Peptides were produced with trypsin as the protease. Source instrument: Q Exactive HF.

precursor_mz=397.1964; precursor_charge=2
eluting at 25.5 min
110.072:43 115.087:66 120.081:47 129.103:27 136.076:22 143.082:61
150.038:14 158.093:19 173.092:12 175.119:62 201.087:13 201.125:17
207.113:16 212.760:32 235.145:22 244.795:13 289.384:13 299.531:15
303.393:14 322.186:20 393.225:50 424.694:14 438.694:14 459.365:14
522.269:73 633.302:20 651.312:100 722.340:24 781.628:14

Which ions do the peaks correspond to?
- a2, 115.087
- imm(F), 120.081
- b2, 143.082
- y1-NH3, 158.093
- AE-CO internal, 173.092
- y1, 175.119
- AE internal, 201.087
- y2, 322.186
- y3, 393.225
- y4, 522.269
- y5-H2O, 633.302
- y5, 651.312
- y6, 722.340

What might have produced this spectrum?
AAEEAFR
ID confidence: firm, 99%